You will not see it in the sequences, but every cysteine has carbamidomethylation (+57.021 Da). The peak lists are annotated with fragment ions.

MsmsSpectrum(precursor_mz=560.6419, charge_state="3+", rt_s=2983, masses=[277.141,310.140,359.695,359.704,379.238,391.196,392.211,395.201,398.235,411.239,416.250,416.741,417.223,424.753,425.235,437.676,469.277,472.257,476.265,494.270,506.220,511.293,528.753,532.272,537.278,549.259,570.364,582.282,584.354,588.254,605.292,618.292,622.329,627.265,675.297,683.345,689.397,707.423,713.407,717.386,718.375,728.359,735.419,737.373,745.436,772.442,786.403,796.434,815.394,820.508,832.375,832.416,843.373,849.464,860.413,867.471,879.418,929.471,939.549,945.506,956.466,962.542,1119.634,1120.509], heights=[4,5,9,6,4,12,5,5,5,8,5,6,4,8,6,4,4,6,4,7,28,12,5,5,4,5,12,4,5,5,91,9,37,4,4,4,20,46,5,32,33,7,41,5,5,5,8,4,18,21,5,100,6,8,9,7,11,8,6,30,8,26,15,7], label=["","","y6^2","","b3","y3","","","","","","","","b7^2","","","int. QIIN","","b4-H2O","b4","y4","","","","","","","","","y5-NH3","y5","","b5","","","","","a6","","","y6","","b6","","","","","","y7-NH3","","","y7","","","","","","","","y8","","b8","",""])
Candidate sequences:
* HLKDQIINIVDSER, 99%
Monoisotopic mass: 1678.9002 Da
Intensity explained: 59%
Cleavages seen: 9 of 13
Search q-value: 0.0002
Order not fixed by the main ion series: H1-K3, S12-R14

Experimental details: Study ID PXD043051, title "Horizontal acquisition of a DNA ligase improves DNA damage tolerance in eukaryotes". Biological source: Adineta vaga. Digestion was done with trypsin. Spectra from timsTOF Pro.